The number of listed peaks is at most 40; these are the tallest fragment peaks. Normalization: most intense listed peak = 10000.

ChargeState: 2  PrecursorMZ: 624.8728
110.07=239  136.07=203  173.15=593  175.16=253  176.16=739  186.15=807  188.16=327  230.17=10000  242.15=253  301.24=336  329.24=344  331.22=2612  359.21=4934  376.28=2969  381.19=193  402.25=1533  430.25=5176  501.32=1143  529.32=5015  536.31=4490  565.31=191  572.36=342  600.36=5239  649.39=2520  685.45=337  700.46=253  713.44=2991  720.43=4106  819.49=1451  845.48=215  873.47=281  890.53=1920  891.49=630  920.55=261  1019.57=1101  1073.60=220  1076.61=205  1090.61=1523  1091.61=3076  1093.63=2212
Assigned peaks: cleaved tag 230.17 | internal-AVA 242.15 | a1 331.22 | b1 359.21 | y1 376.28 | a2 402.25 | b2 430.25 | a3 501.32 | b3 529.32 | y2 536.31 | a4 572.36 | b4 600.36 | y3 649.39 | a5 685.45 | b5 713.44 | y4 720.43 | y5 819.49 | a6 845.48 | b6 873.47 | y6 890.53
Peptide candidates:
  [TMT6plex]-EAVAIC[Carbamidomethyl]K[TMT6plex]	0.99
Error: -0.2 ppm
Intensity explained: 81%
Backbone bonds with an ion: 6 of 6
Neutral mass: 1247.731 Da
Order not fixed by the main ion series: none

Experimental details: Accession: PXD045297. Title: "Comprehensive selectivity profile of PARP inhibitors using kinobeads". The sample material stems from Homo sapiens. Recorded for this sample: material: lysate mix of HEK293, K-562, HepG2 cells and placenta; method: kinobeads pull-down, TMT labelled. Digest: trypsin.